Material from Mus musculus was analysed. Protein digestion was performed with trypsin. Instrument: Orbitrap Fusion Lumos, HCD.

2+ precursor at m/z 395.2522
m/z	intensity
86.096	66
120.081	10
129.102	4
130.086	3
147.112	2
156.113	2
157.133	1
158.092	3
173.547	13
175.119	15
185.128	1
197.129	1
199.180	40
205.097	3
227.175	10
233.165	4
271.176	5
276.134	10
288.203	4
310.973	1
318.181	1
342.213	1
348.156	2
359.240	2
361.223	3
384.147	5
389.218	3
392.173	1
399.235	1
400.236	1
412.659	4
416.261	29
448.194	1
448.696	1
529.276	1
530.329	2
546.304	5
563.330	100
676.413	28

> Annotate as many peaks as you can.
y1 +R 175.119
y2 +L 288.203
y3 +A 359.240
y4 +G 416.261
y5 +F 563.330
y6 +L 676.413
b2 +IL 227.175
y1-NH3 158.092
y2-NH3 271.176
y3-NH3 342.213
y4-NH3 399.235
y5-NH3 546.304
a2 199.180
internal AL-CO 157.133
internal AL 185.128
internal FG 205.097
internal FGA 276.134
internal LFG 318.181
internal LFGA 389.218
imm(L/I) 86.096
imm(F) 120.081

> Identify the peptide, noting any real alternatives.
ILFGALR
Confidence: 0.99

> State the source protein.
Monocyte differentiation antigen CD14 (Cd14, P10810), residues 101 to 107.